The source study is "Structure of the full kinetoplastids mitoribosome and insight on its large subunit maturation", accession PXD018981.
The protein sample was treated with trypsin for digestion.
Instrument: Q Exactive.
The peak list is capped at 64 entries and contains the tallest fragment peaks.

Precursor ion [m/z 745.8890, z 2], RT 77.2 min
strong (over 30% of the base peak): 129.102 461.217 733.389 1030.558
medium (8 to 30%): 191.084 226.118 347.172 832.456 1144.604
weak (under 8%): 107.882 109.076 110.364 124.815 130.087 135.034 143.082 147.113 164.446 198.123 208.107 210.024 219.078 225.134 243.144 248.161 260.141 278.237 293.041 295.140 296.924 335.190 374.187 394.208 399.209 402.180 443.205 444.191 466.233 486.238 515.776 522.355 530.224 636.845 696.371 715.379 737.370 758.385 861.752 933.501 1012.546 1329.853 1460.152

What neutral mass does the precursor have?
1489.763 Da, which is the difference m/z − 1.00728 multiplied by 2.

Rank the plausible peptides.
1) SMKNPTVPGLMSTK: 0.99

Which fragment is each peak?
147.113 y1
248.161 y2
335.190 y3
466.233 y4
733.389 y7
832.456 y8
933.501 y9
1030.558 y10
515.776 y10^2
1144.604 y11
636.845 y12^2
219.078 b2
347.172 b3
461.217 b4
758.385 b7
129.102 y1-H2O
130.087 y1-NH3
715.379 y7-H2O
1012.546 y10-H2O
443.205 b4-H2O
444.191 b4-NH3
191.084 a2
737.370 parent-NH3^2
243.144 KN internal
260.141 MK internal
374.187 MKN internal
486.238 PGLMS internal